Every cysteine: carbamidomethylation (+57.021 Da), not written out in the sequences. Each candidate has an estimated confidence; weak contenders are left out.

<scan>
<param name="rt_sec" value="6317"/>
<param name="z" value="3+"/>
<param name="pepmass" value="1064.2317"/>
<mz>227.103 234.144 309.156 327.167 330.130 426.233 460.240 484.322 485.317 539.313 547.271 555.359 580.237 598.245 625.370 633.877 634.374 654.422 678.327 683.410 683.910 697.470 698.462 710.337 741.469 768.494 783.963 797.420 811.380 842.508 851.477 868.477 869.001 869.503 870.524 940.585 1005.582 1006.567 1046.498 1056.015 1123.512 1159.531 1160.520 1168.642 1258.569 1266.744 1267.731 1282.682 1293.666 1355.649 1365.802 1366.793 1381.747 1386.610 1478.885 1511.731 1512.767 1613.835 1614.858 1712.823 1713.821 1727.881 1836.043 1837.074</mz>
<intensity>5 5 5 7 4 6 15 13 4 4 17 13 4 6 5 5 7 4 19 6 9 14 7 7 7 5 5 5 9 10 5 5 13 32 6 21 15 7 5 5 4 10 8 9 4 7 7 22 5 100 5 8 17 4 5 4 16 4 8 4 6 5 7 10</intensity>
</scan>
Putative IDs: {"KVTVLGVATAPTQVLSNGVPVSNFTYSPESK": "secure, 99%"}
PTMs: none | Chemical formula: C143H232N36O46 | Mass error: -5.9 ppm | Backbone bonds with an ion: 15 of 30 | Precursor neutral mass: 3189.673 Da | Order not shown by the fragments: K1-V7, T9-A10, P11-Q13, S16-N17, P20-V21, S22-F24, P28-E29, S30-K31
Peaks accounted for: 227.103 is int(PE), 234.144 is y(2), 309.156 is int(PTQ-H2O), 327.167 is int(PTQ), 426.233 is int(PTQV), 460.240 is y(4), 547.271 is y(5), 625.370 is b(13)-NH3²⁺, 633.877 is b(13)²⁺, 634.374 is b(13)²⁺ 13C, 678.327 is y(12)²⁺, 683.410 is b(14)²⁺, 683.910 is b(14)²⁺ 13C, 697.470 is b(7), 710.337 is y(6), 768.494 is b(8), 811.380 is y(7), 869.001 is b(18)²⁺, 940.585 is b(10), 1159.531 is y(10), 1266.744 is b(13), 1355.649 is y(12), 1365.802 is b(14), 1366.793 is b(14) 13C, 1478.885 is b(15), 1511.731 is y(14), 1712.823 is y(16), 1713.821 is y(16) 13C, 1836.043 is b(19)

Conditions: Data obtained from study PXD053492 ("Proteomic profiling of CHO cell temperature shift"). Source species: Cricetulus griseus. Experimental condition: strain: CHO-K1 (monoclonal antibody producing); material: cells; medium: SFM-II; treatment: 37 °C (no shift). enzyme=trypsin. MS2 spectra: HCD, acquired on Orbitrap Eclipse.